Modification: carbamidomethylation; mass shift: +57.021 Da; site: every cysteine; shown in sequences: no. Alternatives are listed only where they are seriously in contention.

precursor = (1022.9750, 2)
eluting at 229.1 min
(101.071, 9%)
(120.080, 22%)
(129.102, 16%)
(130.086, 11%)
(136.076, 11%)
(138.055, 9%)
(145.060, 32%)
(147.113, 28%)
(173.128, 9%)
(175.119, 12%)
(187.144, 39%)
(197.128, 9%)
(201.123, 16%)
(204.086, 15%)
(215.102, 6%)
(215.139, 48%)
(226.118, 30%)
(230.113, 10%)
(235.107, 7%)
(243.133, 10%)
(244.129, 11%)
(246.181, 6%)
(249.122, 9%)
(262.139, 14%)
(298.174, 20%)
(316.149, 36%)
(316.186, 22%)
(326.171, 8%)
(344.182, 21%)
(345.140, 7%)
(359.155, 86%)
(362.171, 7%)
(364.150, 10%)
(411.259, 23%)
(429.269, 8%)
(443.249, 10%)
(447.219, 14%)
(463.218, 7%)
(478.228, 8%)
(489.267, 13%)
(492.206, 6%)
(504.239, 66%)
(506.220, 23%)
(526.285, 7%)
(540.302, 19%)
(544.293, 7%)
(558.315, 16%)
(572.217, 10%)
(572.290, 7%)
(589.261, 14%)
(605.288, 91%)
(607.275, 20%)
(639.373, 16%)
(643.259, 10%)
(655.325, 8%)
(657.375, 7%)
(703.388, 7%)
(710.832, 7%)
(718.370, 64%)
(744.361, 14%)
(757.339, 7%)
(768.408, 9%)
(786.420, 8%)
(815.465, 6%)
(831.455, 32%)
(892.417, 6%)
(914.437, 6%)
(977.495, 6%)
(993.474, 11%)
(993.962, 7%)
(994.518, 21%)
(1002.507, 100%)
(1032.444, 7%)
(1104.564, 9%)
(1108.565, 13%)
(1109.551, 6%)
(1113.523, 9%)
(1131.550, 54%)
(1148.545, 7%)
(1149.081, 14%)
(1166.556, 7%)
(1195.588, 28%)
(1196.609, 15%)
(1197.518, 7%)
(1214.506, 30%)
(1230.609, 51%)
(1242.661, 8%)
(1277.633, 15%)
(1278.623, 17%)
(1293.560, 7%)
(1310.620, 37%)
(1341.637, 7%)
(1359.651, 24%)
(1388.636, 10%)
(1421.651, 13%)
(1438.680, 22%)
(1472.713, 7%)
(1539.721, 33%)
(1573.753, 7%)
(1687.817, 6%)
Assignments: immonium Q = 101.071 | immonium F = 120.080 | y1-H2O = 129.102 | y1-NH3 = 130.086 | immonium Y = 136.076 | b1 = 145.060 | y1 = 147.113 | internal LT-CO = 187.144 | internal LT-H2O = 197.128 | internal VD = 215.102 | internal LT = 215.139 | b2-H2O = 226.118 | internal TQ = 230.113 | b2 = 244.129 | internal FT = 249.122 | y2 = 262.139 | internal TQD = 345.140 | b3 = 359.155 | internal VDF = 362.171 | internal DFT = 364.150 | y4 = 447.219 | internal VDFT = 463.218 | a4 = 478.228 | internal DFTQ = 492.206 | y5 = 504.239 | b4 = 506.220 | b5-H2O = 589.261 | y6 = 605.288 | b5 = 607.275 | y13-H2O 2+ = 710.832 | y7 = 718.370 | y8 = 831.455 | y9-NH3 = 977.495 | y9 = 994.518 | y10 = 1108.565 | y11 = 1195.588 | y12 = 1310.620 | y13-NH3 = 1421.651 | y13 = 1438.680 | y14 = 1539.721
Proposed peptides:
1. (carb)-TVDFTQDSNYLLTGGQDK	near certain, 99%
Mods: carbamylation on the N-terminus; Elemental formula: C87H133N23O34; Theoretical neutral mass: 2043.9385 Da; Mass error: -1.5 ppm; Organism: Homo sapiens; Observed mass: 2043.935 Da; Residues whose order the peaks leave open: G15-Q16

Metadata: Source species: Homo sapiens. Cleavage enzyme: trypsin. Fragmentation type: HCD.